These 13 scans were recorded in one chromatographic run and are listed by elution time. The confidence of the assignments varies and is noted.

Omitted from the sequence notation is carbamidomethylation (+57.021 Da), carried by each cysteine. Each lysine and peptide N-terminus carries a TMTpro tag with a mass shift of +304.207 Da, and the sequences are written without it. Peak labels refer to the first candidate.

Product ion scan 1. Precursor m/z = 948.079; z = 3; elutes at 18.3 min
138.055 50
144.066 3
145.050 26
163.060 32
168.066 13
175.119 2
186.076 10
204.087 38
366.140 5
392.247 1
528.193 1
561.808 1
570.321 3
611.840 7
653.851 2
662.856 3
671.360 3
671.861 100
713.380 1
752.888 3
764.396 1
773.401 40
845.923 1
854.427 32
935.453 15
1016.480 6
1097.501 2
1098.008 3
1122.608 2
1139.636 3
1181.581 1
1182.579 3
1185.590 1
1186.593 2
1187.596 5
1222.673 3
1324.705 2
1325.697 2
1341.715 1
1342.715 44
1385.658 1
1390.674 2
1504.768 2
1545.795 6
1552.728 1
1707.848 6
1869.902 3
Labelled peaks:
m/z 175.119: y1
m/z 392.247: b1
m/z 138.055: HexNAc fragment
m/z 144.066: HexNAc fragment
m/z 168.066: HexNAc-2H2O
m/z 186.076: HexNAc-H2O
m/z 204.087: HexNAc
m/z 366.140: HexHexNAc
m/z 528.193: Hex2HexNAc
m/z 570.321: Y0^2
m/z 671.861: Y1^2
m/z 773.401: Y2^2
m/z 854.427: Y3^2
m/z 935.453: Y4^2
m/z 1016.480: Y5^2
m/z 1139.636: Y0
m/z 1342.715: Y1
m/z 1545.795: Y2
m/z 1707.848: Y3
m/z 1869.902: Y4
Peptide call: SLSN(+1702.58)STAR - 90%
Elemental formula: C104[13C]7H189N15[15N]2O67
Theoretical neutral mass: 2841.2080 Da
Protein match: Serpin H1 (SERPINH1, P50454)
Organism: Homo sapiens
Stretches of unproven order: L2-A7

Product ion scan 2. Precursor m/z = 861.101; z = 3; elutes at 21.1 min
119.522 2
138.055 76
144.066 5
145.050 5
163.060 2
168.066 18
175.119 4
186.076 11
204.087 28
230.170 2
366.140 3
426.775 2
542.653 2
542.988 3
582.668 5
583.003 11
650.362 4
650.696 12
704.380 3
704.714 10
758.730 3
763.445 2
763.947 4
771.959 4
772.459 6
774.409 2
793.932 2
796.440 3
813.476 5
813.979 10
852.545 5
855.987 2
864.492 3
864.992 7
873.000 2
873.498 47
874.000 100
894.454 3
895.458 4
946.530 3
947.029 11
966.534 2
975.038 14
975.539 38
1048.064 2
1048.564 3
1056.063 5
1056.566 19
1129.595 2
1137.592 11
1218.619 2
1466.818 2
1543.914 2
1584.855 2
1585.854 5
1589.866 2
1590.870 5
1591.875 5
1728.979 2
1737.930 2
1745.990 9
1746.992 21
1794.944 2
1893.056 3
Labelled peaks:
m/z 175.119: y1
m/z 852.545: b2
m/z 426.775: b2^2
m/z 138.055: HexNAc fragment
m/z 144.066: HexNAc fragment
m/z 168.066: HexNAc-2H2O
m/z 186.076: HexNAc-H2O
m/z 204.087: HexNAc
m/z 366.140: HexHexNAc
m/z 582.668: Y1^3
m/z 650.362: Y2^3
m/z 704.380: Y3^3
m/z 771.959: Y0^2
m/z 873.498: Y1^2
m/z 946.530: Y1+Fuc^2
m/z 975.038: Y2^2
m/z 1048.064: Y2+Fuc^2
m/z 1056.063: Y3^2
m/z 1745.990: Y1
m/z 583.003: Y1^3+i
m/z 772.459: Y0^2+i
m/z 1048.564: Y2+Fuc^2+i
Peptide call: KDN(+1038.38)TTVTR - 90%
Elemental formula: C93[13C]14H183N17[15N]4O50
Theoretical neutral mass: 2580.2774 Da
Protein match: Lysosome-associated membrane glycoprotein 1 (LAMP1, P11279)
Organism: Homo sapiens
Stretches of unproven order: K1-D2, N3-T7

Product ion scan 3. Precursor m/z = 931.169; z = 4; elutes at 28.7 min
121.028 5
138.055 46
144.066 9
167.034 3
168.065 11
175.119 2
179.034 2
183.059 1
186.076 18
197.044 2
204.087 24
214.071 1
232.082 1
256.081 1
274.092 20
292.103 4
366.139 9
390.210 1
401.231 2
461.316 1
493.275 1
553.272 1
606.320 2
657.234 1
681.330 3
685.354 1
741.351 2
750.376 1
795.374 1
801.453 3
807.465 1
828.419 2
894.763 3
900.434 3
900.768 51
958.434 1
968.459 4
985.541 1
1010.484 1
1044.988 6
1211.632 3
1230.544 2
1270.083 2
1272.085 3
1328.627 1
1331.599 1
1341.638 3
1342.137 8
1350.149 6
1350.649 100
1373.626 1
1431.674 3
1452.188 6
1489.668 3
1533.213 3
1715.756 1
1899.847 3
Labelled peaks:
m/z 175.119: y1
m/z 390.210: y3
m/z 553.272: y4
m/z 681.330: y5
m/z 795.374: y6
m/z 958.434: y7
m/z 1230.544: y10
m/z 1331.599: y11
m/z 1489.668: y13
m/z 1715.756: y15
m/z 1899.847: y17
m/z 461.316: b1
m/z 801.453: b5
m/z 401.231: b5^2
m/z 985.541: b7
m/z 493.275: b7^2
m/z 1211.632: b9
m/z 606.320: b9^2
m/z 685.354: b11^2
m/z 828.419: b14^2
m/z 1010.484: b17^2
m/z 138.055: HexNAc fragment
m/z 144.066: HexNAc fragment
m/z 168.065: HexNAc-2H2O
m/z 186.076: HexNAc-H2O
m/z 204.087: HexNAc
m/z 274.092: NeuAc-H2O
m/z 292.103: NeuAc
m/z 366.139: HexHexNAc
m/z 657.234: HexHexNAcNeuAc
m/z 900.768: Y0^3
m/z 968.459: Y1^3
m/z 1350.649: Y0^2
m/z 1452.188: Y1^2
Peptide call: RPGGEPSPEGTTGQSYNQYSQR with O-linked sugar of composition HexNAc2Hex2NeuAc1 (+1021.360 Da); the site is not settled - 90%

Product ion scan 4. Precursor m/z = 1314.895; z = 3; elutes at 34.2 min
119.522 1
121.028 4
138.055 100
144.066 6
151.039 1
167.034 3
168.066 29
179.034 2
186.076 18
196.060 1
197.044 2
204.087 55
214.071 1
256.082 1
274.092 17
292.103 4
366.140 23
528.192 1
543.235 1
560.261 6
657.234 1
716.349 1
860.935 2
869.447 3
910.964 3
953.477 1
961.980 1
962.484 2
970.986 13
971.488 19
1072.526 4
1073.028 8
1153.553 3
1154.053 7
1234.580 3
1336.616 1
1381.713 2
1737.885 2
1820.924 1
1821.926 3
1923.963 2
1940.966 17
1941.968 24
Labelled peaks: -
Peptide call: no reliable match

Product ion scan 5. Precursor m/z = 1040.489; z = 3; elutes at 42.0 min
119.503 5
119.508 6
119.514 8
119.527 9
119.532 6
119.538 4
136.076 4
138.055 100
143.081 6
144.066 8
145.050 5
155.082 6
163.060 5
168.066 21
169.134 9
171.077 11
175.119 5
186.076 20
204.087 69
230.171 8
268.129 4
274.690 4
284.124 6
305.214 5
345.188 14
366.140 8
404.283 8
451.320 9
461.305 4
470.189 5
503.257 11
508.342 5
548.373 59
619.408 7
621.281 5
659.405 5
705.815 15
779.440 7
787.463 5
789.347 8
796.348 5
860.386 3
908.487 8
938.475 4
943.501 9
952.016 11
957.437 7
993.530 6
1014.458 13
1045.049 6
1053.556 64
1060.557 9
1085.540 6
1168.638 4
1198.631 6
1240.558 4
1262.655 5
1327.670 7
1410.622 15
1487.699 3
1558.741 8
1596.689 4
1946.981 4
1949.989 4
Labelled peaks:
m/z 451.320: y1
m/z 548.373: y2
m/z 274.690: y2^2
m/z 619.408: y3
m/z 779.440: y4
m/z 908.487: y5
m/z 1168.638: y7
m/z 138.055: HexNAc fragment
m/z 144.066: HexNAc fragment
m/z 168.066: HexNAc-2H2O
m/z 186.076: HexNAc-H2O
m/z 204.087: HexNAc
m/z 366.140: HexHexNAc
m/z 952.016: Y0^2
m/z 1053.556: Y1^2
m/z 305.214: intact tag
Peptide call: NNTTFLECAPK plus an N-glycan of composition HexNAc2Hex5 (+1216.423 Da), site not determined - 90%

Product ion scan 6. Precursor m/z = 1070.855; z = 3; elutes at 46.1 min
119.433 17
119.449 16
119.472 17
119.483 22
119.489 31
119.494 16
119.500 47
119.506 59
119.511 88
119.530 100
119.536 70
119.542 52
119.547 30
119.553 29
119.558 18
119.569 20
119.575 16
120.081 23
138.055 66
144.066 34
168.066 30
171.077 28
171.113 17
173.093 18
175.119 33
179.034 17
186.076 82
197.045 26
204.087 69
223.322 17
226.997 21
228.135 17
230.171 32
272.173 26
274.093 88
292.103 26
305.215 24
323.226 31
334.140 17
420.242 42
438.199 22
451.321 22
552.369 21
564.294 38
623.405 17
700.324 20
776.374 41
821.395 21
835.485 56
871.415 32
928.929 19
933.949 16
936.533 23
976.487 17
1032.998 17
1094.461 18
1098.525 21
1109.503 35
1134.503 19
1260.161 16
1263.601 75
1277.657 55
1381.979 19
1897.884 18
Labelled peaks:
m/z 451.321: y1
m/z 552.369: y2
m/z 623.405: y3
m/z 835.485: y5
m/z 936.533: y6
m/z 420.242: b1
m/z 564.294: b3
m/z 776.374: b5
m/z 976.487: b7
m/z 1263.601: b10
m/z 138.055: HexNAc fragment
m/z 144.066: HexNAc fragment
m/z 168.066: HexNAc-2H2O
m/z 186.076: HexNAc-H2O
m/z 204.087: HexNAc
m/z 274.093: NeuAc-H2O
m/z 292.103: NeuAc
m/z 1277.657: Y0^2
m/z 305.215: intact tag
Peptide call: DGSPDVTTADIGANTPDATK, carrying O-linked sugar of composition HexNAc1Hex1NeuAc1 (+656.228 Da) at an undetermined site - 90%

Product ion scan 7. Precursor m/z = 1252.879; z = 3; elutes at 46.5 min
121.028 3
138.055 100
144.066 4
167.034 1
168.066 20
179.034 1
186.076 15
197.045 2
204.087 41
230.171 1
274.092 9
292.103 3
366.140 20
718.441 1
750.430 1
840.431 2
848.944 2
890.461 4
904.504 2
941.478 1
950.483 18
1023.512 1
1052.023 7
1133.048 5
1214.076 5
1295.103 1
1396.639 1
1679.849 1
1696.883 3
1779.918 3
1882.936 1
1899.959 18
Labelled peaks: -
Peptide call: unidentified

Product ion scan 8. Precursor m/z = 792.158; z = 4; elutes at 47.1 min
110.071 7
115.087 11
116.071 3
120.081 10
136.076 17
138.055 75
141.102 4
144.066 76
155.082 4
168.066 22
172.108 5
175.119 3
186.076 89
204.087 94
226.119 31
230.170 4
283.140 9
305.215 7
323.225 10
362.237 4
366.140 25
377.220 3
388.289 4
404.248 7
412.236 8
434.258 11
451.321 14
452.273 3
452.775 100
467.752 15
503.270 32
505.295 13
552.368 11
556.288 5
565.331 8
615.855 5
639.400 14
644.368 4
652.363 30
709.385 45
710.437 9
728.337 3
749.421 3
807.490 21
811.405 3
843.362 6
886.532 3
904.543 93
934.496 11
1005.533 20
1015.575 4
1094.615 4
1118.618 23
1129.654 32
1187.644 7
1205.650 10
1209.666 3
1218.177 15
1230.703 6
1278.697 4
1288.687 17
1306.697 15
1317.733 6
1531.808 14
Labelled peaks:
m/z 451.321: y1
m/z 552.368: y2
m/z 639.400: y3
m/z 710.437: y4
m/z 807.490: y5
m/z 404.248: y5^2
m/z 904.543: y6
m/z 452.775: y6^2
m/z 1129.654: y8
m/z 565.331: y8^2
m/z 1230.703: y9
m/z 615.855: y9^2
m/z 1317.733: y10
m/z 434.258: b1
m/z 505.295: b2
m/z 652.363: b3
m/z 709.385: b4
m/z 934.496: b6
m/z 1005.533: b7
m/z 1118.618: b8
m/z 1205.650: b9
m/z 1306.697: b10
m/z 1531.808: b12
m/z 886.532: y6-18
m/z 1015.575: y7-17
m/z 1187.644: b9-18
m/z 1288.687: b10-18
m/z 1278.697: a10
m/z 138.055: HexNAc fragment
m/z 144.066: HexNAc fragment
m/z 168.066: HexNAc-2H2O
m/z 186.076: HexNAc-H2O
m/z 204.087: HexNAc
m/z 366.140: HexHexNAc
m/z 1218.177: Y0^2
m/z 155.082: int GP
m/z 226.119: int PQ
m/z 283.140: int GPQ
m/z 120.081: Imm-F
m/z 305.215: intact tag
Peptide call: EAFGPQALSTPQPPASTK and O-linked sugar of composition HexNAc2Hex2 (+730.264 Da), position not fixed by the fragments - 90%

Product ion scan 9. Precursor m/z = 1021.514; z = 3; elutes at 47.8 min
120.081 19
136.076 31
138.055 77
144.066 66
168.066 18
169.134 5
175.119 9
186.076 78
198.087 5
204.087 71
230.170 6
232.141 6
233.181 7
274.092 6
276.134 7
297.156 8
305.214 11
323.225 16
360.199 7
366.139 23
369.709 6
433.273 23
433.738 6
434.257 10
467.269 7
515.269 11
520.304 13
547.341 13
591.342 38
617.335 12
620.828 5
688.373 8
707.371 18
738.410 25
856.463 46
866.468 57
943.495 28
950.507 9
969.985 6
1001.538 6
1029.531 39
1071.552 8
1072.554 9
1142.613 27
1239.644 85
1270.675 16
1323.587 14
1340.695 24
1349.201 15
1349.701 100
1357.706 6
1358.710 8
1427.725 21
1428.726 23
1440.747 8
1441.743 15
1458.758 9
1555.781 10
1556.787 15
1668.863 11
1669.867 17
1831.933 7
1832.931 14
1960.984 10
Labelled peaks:
m/z 175.119: y1
m/z 232.141: y2
m/z 360.199: y3
m/z 617.335: y6
m/z 688.373: y7
m/z 856.463: y9
m/z 943.495: y10
m/z 1071.552: y11
m/z 1239.644: y13
m/z 1340.695: y14
m/z 1427.725: y15
m/z 1668.863: y17
m/z 1831.933: y18
m/z 433.273: b1
m/z 520.304: b2
m/z 591.342: b3
m/z 738.410: b4
m/z 866.468: b5
m/z 1029.531: b6
m/z 1142.613: b7
m/z 1270.675: b8
m/z 1357.706: b9
m/z 1458.758: b10
m/z 1440.747: b10-18
m/z 1001.538: a6
m/z 138.055: HexNAc fragment
m/z 144.066: HexNAc fragment
m/z 168.066: HexNAc-2H2O
m/z 186.076: HexNAc-H2O
m/z 204.087: HexNAc
m/z 366.139: HexHexNAc
m/z 1349.201: Y0^2
m/z 276.134: int FQ
m/z 297.156: int PAQ
m/z 120.081: Imm-F
m/z 136.076: Imm-Y
m/z 305.214: intact tag
m/z 1072.554: y11+i
m/z 1358.710: b9+i
m/z 1428.726: y15+i
m/z 1669.867: y17+i
m/z 1832.931: y18+i
Peptide call: QSAFQYLQSTPAQSPAAGTVQGR with O-linked sugar of composition HexNAc1Hex1 (+365.132 Da); the site is not settled - 90%

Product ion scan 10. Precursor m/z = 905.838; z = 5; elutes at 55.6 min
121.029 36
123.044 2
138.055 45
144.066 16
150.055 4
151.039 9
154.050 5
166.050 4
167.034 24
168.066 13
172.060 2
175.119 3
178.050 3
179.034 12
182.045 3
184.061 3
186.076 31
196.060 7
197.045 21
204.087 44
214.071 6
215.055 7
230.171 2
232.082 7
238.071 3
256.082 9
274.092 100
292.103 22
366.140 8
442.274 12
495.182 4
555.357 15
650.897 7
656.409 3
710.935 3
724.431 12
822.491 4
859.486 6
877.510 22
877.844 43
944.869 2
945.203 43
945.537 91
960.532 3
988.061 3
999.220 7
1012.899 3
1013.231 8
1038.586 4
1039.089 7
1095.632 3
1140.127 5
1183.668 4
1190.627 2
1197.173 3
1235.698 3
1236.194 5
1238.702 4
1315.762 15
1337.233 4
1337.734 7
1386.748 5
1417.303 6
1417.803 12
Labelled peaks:
m/z 175.119: y1
m/z 656.409: y6
m/z 1183.668: y11
m/z 1038.586: y16^2
m/z 442.274: b1
m/z 555.357: b2
m/z 650.897: b6^2
m/z 724.431: b7^2
m/z 822.491: b9^2
m/z 988.061: b12^2
m/z 138.055: HexNAc fragment
m/z 144.066: HexNAc fragment
m/z 168.066: HexNAc-2H2O
m/z 186.076: HexNAc-H2O
m/z 204.087: HexNAc
m/z 274.092: NeuAc-H2O
m/z 292.103: NeuAc
m/z 366.140: HexHexNAc
m/z 877.510: Y0^3
m/z 945.203: Y1^3
m/z 1315.762: Y0^2
m/z 1417.303: Y1^2
m/z 877.844: Y0^3+i
m/z 945.537: Y1^3+i
m/z 1039.089: y16^2+i
m/z 1417.803: Y1^2+i
Peptide call: HIPSKEFPVTETPLVTAR + O-linked sugar of composition HexNAc2Hex2NeuAc4 (+1894.646 Da) (site open) - 90%

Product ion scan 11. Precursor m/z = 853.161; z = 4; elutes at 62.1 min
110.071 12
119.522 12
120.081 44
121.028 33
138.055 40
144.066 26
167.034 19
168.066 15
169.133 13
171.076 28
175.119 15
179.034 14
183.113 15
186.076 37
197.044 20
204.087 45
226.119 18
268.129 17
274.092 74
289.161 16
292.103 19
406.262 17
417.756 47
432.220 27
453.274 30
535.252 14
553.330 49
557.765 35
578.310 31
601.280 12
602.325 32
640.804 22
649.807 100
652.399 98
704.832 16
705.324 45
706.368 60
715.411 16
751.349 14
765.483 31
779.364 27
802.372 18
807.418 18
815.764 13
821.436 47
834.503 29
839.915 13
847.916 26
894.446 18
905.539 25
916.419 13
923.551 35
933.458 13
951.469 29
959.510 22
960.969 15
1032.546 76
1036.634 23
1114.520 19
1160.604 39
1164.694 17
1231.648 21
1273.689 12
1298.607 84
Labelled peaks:
m/z 175.119: y1
m/z 779.364: y7
m/z 916.419: y8
m/z 1114.520: y10
m/z 557.765: y10^2
m/z 601.280: y11^2
m/z 1298.607: y12
m/z 649.807: y12^2
m/z 406.262: b1
m/z 553.330: b2
m/z 652.399: b3
m/z 765.483: b4
m/z 923.551: b6
m/z 1036.634: b7
m/z 1164.694: b8
m/z 640.804: y12-18^2
m/z 704.832: y13-18^2
m/z 705.324: y13-17^2
m/z 834.503: b5-18
m/z 905.539: b6-18
m/z 138.055: HexNAc fragment
m/z 144.066: HexNAc fragment
m/z 168.066: HexNAc-2H2O
m/z 186.076: HexNAc-H2O
m/z 204.087: HexNAc
m/z 274.092: NeuAc-H2O
m/z 292.103: NeuAc
m/z 821.436: Y0^3
m/z 1231.648: Y0^2
m/z 226.119: int QP
m/z 110.071: Imm-H
m/z 120.081: Imm-F
Peptide call: TFVLSALQPSPTHSSSNTQR with O-linked sugar of composition HexNAc1Hex1NeuAc2 (+947.323 Da); the site is not settled - 90%

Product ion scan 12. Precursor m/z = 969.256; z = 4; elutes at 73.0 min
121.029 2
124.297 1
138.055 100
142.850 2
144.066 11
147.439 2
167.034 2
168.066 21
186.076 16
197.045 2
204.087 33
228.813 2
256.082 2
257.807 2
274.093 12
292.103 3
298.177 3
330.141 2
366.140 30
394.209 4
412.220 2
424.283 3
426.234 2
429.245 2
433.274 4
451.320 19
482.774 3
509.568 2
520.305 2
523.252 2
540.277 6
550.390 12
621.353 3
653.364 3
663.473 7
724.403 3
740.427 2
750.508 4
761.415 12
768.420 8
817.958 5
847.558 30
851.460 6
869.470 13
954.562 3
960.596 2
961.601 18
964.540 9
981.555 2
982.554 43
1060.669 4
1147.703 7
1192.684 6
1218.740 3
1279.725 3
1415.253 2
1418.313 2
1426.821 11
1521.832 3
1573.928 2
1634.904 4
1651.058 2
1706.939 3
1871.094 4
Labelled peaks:
m/z 451.320: y1
m/z 550.390: y2
m/z 663.473: y3
m/z 750.508: y4
m/z 847.558: y5
m/z 424.283: y5^2
m/z 961.601: y6
m/z 1060.669: y7
m/z 1147.703: y8
m/z 1218.740: y9
m/z 1573.928: y12
m/z 1871.094: y15
m/z 433.274: b1
m/z 520.305: b2
m/z 621.353: b3
m/z 768.420: b4
m/z 869.470: b5
m/z 982.554: b6
m/z 1192.684: b8
m/z 1279.725: b9
m/z 1521.832: b11
m/z 1634.904: b12
m/z 851.460: b5-18
m/z 964.540: b6-18
m/z 740.427: a4
m/z 954.562: a6
m/z 138.055: HexNAc fragment
m/z 144.066: HexNAc fragment
m/z 168.066: HexNAc-2H2O
m/z 186.076: HexNAc-H2O
m/z 204.087: HexNAc
m/z 274.093: NeuAc-H2O
m/z 292.103: NeuAc
m/z 366.140: HexHexNAc
m/z 1426.821: Y0^2
m/z 298.177: int PLS
m/z 330.141: int SNQ
m/z 412.220: int PLSN
m/z 540.277: int PLSNQ
m/z 653.364: int PLSNQL
Peptide call: QSTFTLPLSNQLASVNPSLVK plus O-linked sugar of composition HexNAc2Hex2NeuAc1 (+1021.360 Da), site not determined - 90%

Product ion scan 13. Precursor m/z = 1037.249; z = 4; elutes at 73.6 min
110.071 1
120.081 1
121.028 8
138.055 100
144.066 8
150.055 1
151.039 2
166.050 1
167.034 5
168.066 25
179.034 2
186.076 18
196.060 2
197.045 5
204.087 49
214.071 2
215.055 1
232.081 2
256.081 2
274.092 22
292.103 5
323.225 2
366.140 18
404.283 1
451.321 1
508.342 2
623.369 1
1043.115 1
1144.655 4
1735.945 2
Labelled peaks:
m/z 451.321: y1
m/z 508.342: y2
m/z 623.369: y3
m/z 404.283: b1
m/z 138.055: HexNAc fragment
m/z 144.066: HexNAc fragment
m/z 168.066: HexNAc-2H2O
m/z 186.076: HexNAc-H2O
m/z 204.087: HexNAc
m/z 366.140: HexHexNAc
m/z 1043.115: Y0^2
m/z 1144.655: Y1^2
m/z 120.081: Imm-F
Peptide call: VANLTFVVNSLDGK carrying about 2061 Da of N-glycan of unsettled composition - 90%

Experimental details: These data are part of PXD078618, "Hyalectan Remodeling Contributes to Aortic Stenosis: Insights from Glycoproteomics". The analysed material came from Homo sapiens. Recorded for this sample: material: aortic valve leaflet; extract: guanidine HCl extract, glycopeptide enriched (HILIC-Z); multiplexed groups: control valve, noncalcified and calcified regions of diseased valve, pooled reference. The proteins had been digested by trypsin. Fragmentation: HCD; instrument: Orbitrap Ascend.